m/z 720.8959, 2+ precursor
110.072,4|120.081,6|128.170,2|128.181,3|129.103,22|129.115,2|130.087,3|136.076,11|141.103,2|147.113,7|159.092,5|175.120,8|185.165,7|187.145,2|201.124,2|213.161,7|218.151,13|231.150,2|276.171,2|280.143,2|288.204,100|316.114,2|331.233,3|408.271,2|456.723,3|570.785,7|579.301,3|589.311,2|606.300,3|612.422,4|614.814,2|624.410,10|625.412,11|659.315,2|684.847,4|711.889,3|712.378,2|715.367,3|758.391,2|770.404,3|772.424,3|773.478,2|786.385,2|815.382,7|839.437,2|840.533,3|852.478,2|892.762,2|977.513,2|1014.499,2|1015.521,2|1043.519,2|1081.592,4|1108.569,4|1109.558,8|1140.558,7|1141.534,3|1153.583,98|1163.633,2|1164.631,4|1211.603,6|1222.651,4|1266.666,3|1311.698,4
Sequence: VIAPWREWDLR (firm)
Chemical formula: C68H101N19O16
Calculated mass: 1439.7674 Da
Share of listed intensity explained: 58%
Organism: Nitratidesulfovibrio vulgaris
Neutral mass: 1439.777 Da
Stretches of unproven order: V1-I2, P4-E7, W8-D9
Fragment annotation: 129.12 [immonium R], 159.09 [immonium W], 175.12 [y1], 185.17 [a2], 213.16 [b2], 288.20 [y2], 570.79 [y8-NH3 2+], 579.30 [y8 2+], 589.31 [y4], 606.30 [y9-NH3 2+], 614.81 [y9 2+], 711.89 [parent-H2O 2+], 712.38 [parent-NH3 2+], 852.48 [b7], 1043.52 [y7-NH3], 1140.56 [y8-NH3], 1153.58 [b9], 1211.60 [y9-NH3], 1266.67 [b10]

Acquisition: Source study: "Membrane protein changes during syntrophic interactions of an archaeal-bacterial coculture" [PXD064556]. The study's record names Nitratidesulfovibrio vulgaris str. Hildenborough and Methanococcus maripaludis S2. Conditions of this sample: material: whole cells; medium: CCMA medium, anaerobic, 37 °C; time: stationary phase. Digestion was done with trypsin. Mass spectrometer Orbitrap Exploris 480, fragmentation HCD.